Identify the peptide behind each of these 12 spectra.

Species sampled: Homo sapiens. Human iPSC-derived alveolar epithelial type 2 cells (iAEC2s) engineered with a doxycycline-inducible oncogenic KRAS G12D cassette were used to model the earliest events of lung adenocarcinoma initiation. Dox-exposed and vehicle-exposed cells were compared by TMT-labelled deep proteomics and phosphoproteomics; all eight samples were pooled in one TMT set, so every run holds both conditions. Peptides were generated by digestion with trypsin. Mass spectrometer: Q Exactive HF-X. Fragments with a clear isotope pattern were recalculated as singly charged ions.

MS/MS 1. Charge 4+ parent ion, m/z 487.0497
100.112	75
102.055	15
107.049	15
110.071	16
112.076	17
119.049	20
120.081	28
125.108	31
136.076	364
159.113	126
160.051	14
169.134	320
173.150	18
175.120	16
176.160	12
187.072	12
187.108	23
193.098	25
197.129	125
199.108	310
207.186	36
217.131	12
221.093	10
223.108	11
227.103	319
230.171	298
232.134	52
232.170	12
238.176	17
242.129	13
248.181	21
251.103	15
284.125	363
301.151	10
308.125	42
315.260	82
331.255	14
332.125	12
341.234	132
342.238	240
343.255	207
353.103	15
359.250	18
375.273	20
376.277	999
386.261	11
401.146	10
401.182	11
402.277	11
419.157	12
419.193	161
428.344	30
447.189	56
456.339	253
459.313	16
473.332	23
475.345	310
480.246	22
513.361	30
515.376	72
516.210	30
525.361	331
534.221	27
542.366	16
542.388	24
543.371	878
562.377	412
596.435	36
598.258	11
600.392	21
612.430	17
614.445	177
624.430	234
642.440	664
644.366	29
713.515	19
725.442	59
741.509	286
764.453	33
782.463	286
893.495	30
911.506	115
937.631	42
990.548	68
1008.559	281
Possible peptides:
* [TMT6plex]-LLSVVPVPEGYSVK[TMT6plex] [0.99]
Fragment matches:
- 376.277: y1
- 543.371: b3
- 642.440: b4
- 562.377: y3
- 136.076: immonium Y
- 284.125: internal PEG
- 525.361: b3-H2O
- 169.134: internal VP-CO
- 227.103: internal PE
- 475.345: y2
- 199.108: internal PE-CO
- 230.171: intact tag
- 741.509: b5
- 782.463: y5
- 1008.559: y7
- 456.339: b2
- 624.430: b4-H2O
- 343.255: b1
- 614.445: a4
- 159.113: internal SV-CO
- 197.129: internal VP
- 911.506: y6
- 315.260: a1
- 515.376: a3
- 990.548: y7-H2O
- 725.442: y4
- 447.189: internal PEGY
- 937.631: b7
- 308.125: internal GYS
- 764.453: y5-H2O
- 428.344: a2
- 893.495: y6-H2O
- 534.221: internal PEGYS
- 193.098: internal GY-CO
- 187.108: internal SV
- 480.246: internal PVPEG
- 713.515: a5
- 359.250: y1-NH3
- 238.176: y2²⁺
- 102.055: immonium E
- 251.103: internal YS
- 187.072: internal EG
- 223.108: internal YS-CO
- 221.093: internal GY

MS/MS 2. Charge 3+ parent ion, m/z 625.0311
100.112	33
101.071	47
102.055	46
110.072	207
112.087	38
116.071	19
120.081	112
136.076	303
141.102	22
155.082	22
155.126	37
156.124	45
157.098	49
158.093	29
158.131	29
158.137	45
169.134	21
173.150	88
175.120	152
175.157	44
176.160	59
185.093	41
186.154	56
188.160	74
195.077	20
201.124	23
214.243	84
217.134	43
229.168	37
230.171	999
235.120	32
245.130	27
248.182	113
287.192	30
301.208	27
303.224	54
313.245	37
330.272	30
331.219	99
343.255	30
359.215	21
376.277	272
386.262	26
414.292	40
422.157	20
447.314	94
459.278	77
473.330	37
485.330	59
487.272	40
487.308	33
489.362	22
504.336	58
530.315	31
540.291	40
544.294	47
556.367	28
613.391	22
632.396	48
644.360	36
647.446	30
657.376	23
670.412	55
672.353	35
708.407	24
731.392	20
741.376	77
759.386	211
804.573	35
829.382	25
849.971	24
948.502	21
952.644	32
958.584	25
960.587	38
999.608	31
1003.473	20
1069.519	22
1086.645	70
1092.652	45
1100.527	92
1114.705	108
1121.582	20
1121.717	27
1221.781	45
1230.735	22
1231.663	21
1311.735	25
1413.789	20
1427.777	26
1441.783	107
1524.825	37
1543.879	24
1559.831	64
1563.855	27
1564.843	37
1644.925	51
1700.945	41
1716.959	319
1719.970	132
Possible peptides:
* [TMT6plex]-TQANDYFK[TMT6plex]AK[TMT6plex] [0.99]
Fragment matches:
- 230.171: intact tag
- 136.076: immonium Y
- 376.277: y1
- 759.386: b5
- 120.081: immonium F
- 1114.705: y5
- 331.219: b1
- 447.314: y2
- 459.278: b2
- 741.376: b5-H2O
- 303.224: a1
- 101.071: immonium Q
- 644.360: b4
- 804.573: y3
- 530.315: b3
- 1069.519: b7
- 731.392: a5

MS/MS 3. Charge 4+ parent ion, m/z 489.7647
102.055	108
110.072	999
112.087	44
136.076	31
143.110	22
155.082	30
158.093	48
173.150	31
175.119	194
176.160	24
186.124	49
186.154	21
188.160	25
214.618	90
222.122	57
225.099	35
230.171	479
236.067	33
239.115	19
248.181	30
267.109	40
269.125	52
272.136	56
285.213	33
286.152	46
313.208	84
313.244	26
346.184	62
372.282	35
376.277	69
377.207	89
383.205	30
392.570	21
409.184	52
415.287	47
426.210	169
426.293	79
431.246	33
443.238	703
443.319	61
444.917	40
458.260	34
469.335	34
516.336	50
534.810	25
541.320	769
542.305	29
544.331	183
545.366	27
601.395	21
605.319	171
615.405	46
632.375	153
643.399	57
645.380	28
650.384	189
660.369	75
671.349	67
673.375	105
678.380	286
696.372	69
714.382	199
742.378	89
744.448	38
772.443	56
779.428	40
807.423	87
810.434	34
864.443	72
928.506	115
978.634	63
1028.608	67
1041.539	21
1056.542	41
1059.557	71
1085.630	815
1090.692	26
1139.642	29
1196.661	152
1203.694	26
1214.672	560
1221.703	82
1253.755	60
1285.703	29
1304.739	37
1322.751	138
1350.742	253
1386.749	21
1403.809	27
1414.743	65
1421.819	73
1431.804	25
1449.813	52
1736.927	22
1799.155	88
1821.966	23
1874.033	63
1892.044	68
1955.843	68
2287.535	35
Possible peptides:
* [TMT6plex]-M[Oxidation]LDHEGK[TMT6plex]EVPGNR [0.99]
Fragment matches:
- 110.072: immonium H
- 1085.630: y8
- 541.320: b3-CH4SO
- 443.238: y4
- 1214.672: y9
- 230.171: intact tag
- 678.380: b4-CH4SO
- 1350.742: b8-CH4SO
- 714.382: a4
- 175.119: y1
- 544.331: internal EGK[TMT6plex]
- 605.319: b3
- 426.210: y4-NH3
- 1196.661: y9-H2O
- 102.055: immonium E
- 673.375: internal EGK[TMT6plex]E
- 377.207: b1
- 742.378: b4
- 807.423: b5-CH4SO
- 1221.703: b7-CH4SO
- 426.293: b2-CH4SO
- 864.443: b6-CH4SO
- 1028.608: y7
- 671.349: y6
- 1414.743: b8
- 346.184: y3
- 222.122: y4²⁺
- 643.399: internal GK[TMT6plex]EV
- 272.136: y2-NH3
- 269.125: internal PGN
- 1449.813: b9-CH4SO
- 158.093: y1-NH3
- 415.287: internal GK[TMT6plex]
- 112.087: immonium R-NH3
- 267.109: internal HE
- 155.082: internal PG
- 1285.703: b7
- 542.305: y5
- 534.810: y8-NH3²⁺
- 1386.749: a8
- 239.115: internal HE-CO

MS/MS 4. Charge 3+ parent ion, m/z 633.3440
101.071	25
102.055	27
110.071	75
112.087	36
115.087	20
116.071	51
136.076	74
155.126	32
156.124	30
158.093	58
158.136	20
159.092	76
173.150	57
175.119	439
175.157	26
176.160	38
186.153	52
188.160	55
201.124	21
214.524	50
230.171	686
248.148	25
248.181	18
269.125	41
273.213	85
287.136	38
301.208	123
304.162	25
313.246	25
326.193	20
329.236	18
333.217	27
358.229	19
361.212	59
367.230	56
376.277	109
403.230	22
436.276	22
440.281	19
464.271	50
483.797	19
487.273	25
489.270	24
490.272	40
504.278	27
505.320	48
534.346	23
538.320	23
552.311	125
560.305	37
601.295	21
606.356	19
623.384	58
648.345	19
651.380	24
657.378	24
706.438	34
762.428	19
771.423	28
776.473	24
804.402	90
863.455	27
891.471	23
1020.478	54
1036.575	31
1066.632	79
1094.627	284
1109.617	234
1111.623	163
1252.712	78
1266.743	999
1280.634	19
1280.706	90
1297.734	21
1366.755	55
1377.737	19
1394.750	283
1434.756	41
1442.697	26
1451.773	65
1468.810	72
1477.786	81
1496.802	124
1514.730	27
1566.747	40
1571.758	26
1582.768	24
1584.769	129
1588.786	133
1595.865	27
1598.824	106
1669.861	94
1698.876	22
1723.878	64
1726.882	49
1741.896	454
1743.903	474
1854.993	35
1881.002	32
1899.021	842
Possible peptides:
* [TMT6plex]-AYGK[TMT6plex]SEWNTVER [0.99]
Fragment matches:
- 230.171: intact tag
- 175.119: y1
- 1094.627: b6
- 1394.750: b8
- 301.208: b1
- 804.402: y6
- 1280.706: b7
- 273.213: a1
- 1477.786: b9-H2O
- 1066.632: a6
- 1252.712: a7
- 159.092: immonium W
- 136.076: immonium Y
- 158.093: y1-NH3
- 1366.755: a8
- 1020.478: y8
- 464.271: b2
- 1434.756: y10
- 287.136: y2-NH3
- 112.087: immonium R-NH3
- 504.278: y4
- 102.055: immonium E
- 304.162: y2
- 436.276: a2
- 403.230: y3
- 601.295: y5-NH3
- 1377.737: y9

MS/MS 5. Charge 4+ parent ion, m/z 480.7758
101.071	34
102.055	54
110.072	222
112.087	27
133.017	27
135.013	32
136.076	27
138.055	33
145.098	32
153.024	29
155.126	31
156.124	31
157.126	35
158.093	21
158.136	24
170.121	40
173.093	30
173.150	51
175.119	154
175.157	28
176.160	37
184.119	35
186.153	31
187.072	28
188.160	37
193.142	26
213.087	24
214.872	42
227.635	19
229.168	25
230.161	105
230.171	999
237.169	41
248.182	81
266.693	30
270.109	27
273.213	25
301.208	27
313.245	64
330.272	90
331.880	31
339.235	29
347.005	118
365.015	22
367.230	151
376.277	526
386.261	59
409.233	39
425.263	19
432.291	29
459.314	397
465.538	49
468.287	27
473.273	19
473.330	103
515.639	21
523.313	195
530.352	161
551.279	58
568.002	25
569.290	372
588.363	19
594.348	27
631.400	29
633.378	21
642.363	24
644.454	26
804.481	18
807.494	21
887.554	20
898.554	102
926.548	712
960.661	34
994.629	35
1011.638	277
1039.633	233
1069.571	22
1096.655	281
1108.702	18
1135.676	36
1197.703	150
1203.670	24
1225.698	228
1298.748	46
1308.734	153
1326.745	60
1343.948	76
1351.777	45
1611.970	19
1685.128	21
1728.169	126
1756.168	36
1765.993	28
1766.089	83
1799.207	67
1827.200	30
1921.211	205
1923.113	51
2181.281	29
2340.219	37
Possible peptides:
* [TMT6plex]-HSDK[TMT6plex]IGETAM[Oxidation]K[TMT6plex] [0.99]
Fragment matches:
- 230.171: intact tag
- 926.548: b4
- 376.277: y1
- 459.314: y2-CH4SO
- 569.290: b3
- 1096.655: b6
- 1011.638: a5
- 1039.633: b5
- 1225.698: b7
- 110.072: immonium H
- 523.313: y2
- 530.352: y3-CH4SO
- 1308.734: b8-H2O
- 367.230: b1
- 1197.703: a7
- 898.554: a4
- 1326.745: b8
- 551.279: b3-H2O
- 102.055: immonium E
- 1298.748: a8
- 409.233: b7³⁺
- 184.119: b1²⁺
- 631.400: y4-CH4SO
- 339.235: a1
- 594.348: y3
- 227.635: b2²⁺

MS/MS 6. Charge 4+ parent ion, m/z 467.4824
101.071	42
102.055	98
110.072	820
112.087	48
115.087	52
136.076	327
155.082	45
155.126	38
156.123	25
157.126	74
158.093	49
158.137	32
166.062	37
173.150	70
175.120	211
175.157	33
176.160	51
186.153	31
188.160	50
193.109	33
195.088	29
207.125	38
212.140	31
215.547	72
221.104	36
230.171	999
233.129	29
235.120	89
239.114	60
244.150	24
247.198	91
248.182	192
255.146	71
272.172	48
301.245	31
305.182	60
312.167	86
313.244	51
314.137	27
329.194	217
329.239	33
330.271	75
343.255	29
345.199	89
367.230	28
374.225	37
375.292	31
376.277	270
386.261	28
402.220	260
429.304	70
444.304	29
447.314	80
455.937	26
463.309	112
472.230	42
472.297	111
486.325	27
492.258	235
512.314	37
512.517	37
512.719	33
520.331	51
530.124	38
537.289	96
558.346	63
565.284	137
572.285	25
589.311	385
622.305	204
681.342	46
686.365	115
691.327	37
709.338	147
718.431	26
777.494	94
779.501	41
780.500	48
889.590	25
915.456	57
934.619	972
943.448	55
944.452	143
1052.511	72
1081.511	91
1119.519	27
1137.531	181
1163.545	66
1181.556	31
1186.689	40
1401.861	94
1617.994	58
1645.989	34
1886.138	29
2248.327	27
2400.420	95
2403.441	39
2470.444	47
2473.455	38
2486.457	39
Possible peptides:
* [TMT6plex]-DGYGSPHHTPPYGPR [0.99]
Fragment matches:
- 230.171: intact tag
- 110.072: immonium H
- 589.311: y5
- 136.076: immonium Y
- 402.220: b2
- 492.258: y4
- 329.194: y3
- 175.120: y1
- 622.305: b4
- 709.338: b5
- 565.284: b3
- 686.365: y6
- 537.289: a3
- 345.199: b1
- 312.167: y3-NH3
- 255.146: y2-NH3
- 1163.545: b9-H2O
- 915.456: a7
- 943.448: b7
- 158.093: y1-NH3
- 112.087: immonium R-NH3
- 272.172: y2
- 681.342: a5
- 472.230: b7²⁺
- 374.225: a2
- 691.327: b5-H2O
- 1181.556: b9
- 572.285: y5-NH3

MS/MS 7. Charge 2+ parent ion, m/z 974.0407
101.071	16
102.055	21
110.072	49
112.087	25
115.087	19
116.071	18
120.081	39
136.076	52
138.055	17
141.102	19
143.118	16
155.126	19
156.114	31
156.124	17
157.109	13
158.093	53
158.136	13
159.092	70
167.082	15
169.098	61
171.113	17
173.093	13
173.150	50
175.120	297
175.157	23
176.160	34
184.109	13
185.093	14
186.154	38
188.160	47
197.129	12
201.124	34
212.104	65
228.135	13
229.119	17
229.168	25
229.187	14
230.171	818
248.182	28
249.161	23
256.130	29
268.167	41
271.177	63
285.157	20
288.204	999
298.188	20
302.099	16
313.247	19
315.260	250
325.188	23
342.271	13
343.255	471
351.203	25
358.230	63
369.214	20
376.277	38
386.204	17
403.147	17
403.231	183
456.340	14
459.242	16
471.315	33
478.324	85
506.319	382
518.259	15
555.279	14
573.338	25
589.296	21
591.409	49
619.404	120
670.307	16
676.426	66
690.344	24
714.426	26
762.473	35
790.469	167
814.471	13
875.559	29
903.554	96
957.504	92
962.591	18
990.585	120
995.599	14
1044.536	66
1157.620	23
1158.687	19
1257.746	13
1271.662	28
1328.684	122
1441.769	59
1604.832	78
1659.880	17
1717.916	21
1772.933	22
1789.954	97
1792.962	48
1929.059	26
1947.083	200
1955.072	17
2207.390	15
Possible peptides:
* [TMT6plex]-LYIGNLSPAVTADDLR [0.99]
Fragment matches:
- 288.204: y2
- 230.171: intact tag
- 343.255: b1
- 506.319: b2
- 175.120: y1
- 315.260: a1
- 1947.083: precursor
- 403.231: y3
- 790.469: b5
- 1328.684: y13
- 990.585: b7
- 619.404: b3
- 903.554: b6
- 957.504: y9
- 478.324: a2
- 1604.832: y15
- 676.426: b4
- 1044.536: y10
- 271.177: y2-NH3
- 169.098: internal PA
- 1441.769: y14
- 158.093: y1-NH3
- 136.076: immonium Y
- 591.409: a3
- 268.167: internal PAV
- 762.473: a5
- 201.124: internal LS
- 875.559: a6
- 256.130: internal SPA
- 1271.662: y12
- 112.087: immonium R-NH3
- 690.344: y6
- 1157.620: y11
- 589.296: y5
- 285.157: internal IGN
- 369.214: internal LSPA
- 141.102: internal PA-CO
- 962.591: a7
- 171.113: internal IG
- 1659.880: b14
- 229.119: internal DL
- 403.147: internal TADD
- 386.204: y3-NH3
- 302.099: internal ADD
- 143.118: internal IG-CO
- 518.259: y4
- 167.082: internal SP-H2O
- 555.279: internal PAVTAD
- 185.093: internal SP
- 157.109: y1-H2O
- 1257.746: b10
- 173.093: internal TA
- 228.135: internal NL

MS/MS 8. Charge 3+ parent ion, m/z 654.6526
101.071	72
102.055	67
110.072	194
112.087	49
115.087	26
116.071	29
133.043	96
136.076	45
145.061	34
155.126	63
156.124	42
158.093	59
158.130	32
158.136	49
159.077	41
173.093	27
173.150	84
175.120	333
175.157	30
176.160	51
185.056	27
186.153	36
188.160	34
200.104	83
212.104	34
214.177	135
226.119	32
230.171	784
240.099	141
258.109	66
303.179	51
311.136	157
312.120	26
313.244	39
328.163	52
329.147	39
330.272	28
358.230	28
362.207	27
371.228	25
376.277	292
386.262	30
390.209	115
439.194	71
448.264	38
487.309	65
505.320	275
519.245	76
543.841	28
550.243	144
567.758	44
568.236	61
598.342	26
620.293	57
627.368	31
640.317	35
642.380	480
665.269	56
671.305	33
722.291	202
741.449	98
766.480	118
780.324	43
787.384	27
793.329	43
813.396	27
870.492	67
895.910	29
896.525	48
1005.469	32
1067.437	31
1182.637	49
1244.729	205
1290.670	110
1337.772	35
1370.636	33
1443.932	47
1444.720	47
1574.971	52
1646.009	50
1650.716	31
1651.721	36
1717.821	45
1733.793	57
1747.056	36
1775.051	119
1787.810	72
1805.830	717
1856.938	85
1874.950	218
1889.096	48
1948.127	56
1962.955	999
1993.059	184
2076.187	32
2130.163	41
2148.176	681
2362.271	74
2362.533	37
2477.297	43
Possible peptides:
* [TMT6plex]-C[Carbamidomethyl]ETC[Carbamidomethyl]GTEEAK[TMT6plex]YR [0.90]
Fragment matches:
- 230.171: intact tag
- 175.120: y1
- 766.480: y4
- 133.043: immonium C(cam)
- 519.245: b2
- 102.055: immonium E
- 158.093: y1-NH3
- 620.293: b3
- 1182.637: y8
- 112.087: immonium R-NH3
- 136.076: immonium Y
- 780.324: b4
- 448.264: y5²⁺
- 1067.437: b7
- 362.207: a1

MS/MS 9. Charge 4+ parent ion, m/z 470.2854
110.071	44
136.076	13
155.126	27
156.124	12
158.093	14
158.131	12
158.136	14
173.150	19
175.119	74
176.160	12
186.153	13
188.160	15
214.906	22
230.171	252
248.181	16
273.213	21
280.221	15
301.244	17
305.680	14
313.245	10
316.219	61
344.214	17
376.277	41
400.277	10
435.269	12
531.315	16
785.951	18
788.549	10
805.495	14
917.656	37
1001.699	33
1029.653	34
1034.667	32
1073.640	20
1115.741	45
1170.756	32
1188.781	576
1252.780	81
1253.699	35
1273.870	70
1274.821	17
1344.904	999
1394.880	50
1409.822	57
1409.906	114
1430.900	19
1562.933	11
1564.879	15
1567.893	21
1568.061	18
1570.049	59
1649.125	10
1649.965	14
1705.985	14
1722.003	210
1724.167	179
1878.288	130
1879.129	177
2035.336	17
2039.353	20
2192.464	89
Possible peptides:
* [TMT6plex]-VASGGK[TMT6plex]DK[TMT6plex]C[Carbamidomethyl]LR [0.90]
Fragment matches:
- 230.171: intact tag
- 175.119: y1
- 1073.640: b7
- 1430.900: b8
- 301.244: a1
- 805.495: y4
- 158.093: y1-NH3
- 400.277: b2

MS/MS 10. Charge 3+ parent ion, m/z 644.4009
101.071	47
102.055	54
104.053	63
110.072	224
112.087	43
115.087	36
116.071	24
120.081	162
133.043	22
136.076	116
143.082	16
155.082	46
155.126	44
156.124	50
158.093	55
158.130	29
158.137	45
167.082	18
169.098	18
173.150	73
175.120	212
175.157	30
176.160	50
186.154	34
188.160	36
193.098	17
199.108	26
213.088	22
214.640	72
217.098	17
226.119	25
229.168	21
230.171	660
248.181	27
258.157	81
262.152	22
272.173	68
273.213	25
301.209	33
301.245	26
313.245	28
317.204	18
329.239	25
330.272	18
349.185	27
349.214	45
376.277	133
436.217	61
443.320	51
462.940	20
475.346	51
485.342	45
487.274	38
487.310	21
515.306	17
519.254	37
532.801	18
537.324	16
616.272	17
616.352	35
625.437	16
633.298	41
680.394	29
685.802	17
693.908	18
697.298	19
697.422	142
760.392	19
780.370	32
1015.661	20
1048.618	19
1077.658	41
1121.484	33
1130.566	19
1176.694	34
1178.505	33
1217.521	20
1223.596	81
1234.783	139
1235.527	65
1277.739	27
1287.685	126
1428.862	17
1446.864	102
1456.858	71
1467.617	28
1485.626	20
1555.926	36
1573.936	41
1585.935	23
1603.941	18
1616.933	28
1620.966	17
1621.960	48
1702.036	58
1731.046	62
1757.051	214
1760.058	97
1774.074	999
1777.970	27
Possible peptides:
* [TMT6plex]-VRPDATTK[TMT6plex]EVK[TMT6plex] [0.90]
Fragment matches:
- 230.171: intact tag
- 697.422: b4
- 1234.783: y7
- 376.277: y1
- 1446.864: y9
- 1456.858: b9
- 102.055: immonium E
- 475.346: y2
- 485.342: b2
- 349.214: b4²⁺
- 112.087: immonium R-NH3
- 1555.926: b10
- 680.394: b4-NH3
- 301.245: a1
- 329.239: b1
- 1585.935: y10-NH3
- 1428.862: y9-H2O

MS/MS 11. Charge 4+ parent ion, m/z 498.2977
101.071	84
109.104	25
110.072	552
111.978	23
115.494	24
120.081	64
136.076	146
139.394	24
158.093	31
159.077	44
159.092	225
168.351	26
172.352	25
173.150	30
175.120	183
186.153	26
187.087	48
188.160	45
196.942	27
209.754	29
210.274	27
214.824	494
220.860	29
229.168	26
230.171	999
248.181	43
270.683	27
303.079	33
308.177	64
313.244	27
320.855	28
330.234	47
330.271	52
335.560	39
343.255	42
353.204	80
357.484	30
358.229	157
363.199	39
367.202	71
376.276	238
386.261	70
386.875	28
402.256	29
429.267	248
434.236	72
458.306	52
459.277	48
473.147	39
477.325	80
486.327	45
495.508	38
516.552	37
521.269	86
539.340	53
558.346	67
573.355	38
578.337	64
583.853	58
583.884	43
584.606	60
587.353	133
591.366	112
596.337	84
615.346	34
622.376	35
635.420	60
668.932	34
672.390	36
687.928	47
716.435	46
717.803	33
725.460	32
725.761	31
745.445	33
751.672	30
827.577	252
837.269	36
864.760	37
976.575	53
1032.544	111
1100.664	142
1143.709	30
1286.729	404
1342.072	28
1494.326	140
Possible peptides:
* [TMT6plex]-QAWQK[TMT6plex]ADINTK[TMT6plex] [0.99]
Fragment matches:
- 230.171: intact tag
- 1286.729: b7
- 429.267: b2
- 376.276: y1
- 159.092: immonium W
- 358.229: b1
- 1100.664: b5
- 587.353: a3
- 591.366: y3
- 101.071: immonium Q
- 477.325: y2
- 330.234: a1
- 573.355: y3-H2O
- 672.390: internal QK[TMT6plex]AD
- 615.346: b3

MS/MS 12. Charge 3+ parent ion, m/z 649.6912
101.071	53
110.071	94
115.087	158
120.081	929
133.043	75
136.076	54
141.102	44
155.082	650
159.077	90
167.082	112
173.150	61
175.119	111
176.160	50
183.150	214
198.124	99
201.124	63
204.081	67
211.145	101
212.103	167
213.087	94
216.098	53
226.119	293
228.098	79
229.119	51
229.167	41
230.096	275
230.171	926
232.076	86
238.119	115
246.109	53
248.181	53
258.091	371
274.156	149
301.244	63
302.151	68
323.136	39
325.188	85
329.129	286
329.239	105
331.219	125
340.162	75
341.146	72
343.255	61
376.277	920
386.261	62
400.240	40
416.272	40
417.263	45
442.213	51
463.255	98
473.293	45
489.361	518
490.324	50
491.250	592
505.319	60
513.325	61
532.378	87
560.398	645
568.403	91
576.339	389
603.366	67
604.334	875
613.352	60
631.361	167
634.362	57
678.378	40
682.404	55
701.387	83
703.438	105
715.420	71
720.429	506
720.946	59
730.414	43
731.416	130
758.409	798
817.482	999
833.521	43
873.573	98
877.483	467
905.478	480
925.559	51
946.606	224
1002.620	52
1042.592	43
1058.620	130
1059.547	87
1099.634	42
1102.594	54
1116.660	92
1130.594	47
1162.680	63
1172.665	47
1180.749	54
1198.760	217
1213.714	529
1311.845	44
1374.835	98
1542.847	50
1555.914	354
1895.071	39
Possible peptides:
* [TMT6plex]-TC[Carbamidomethyl]LPGFPGAPC[Carbamidomethyl]AIK[TMT6plex] [0.99]
Fragment matches:
- 817.482: y5
- 120.081: immonium F
- 230.171: intact tag
- 376.277: y1
- 604.334: b3
- 758.409: b5
- 155.082: internal PG
- 560.398: y3
- 491.250: b2
- 489.361: y2
- 720.429: y4
- 905.478: b6
- 877.483: a6
- 576.339: a3
- 258.091: internal PC[Carbamidomethyl]
- 226.119: internal PGA
- 329.129: internal APC[Carbamidomethyl]
- 230.096: internal PC[Carbamidomethyl]-CO
- 183.150: internal LP-CO
- 331.219: b1
- 211.145: internal LP
- 463.255: a2
- 1059.547: b8
- 232.076: internal C[Carbamidomethyl]A
- 701.387: b4
- 133.043: immonium C(cam)
- 302.151: internal PGF
- 204.081: internal C[Carbamidomethyl]A-CO
- 1102.594: a9
- 442.213: internal PC[Carbamidomethyl]AI
- 1130.594: b9
- 730.414: a5
- 1042.592: y8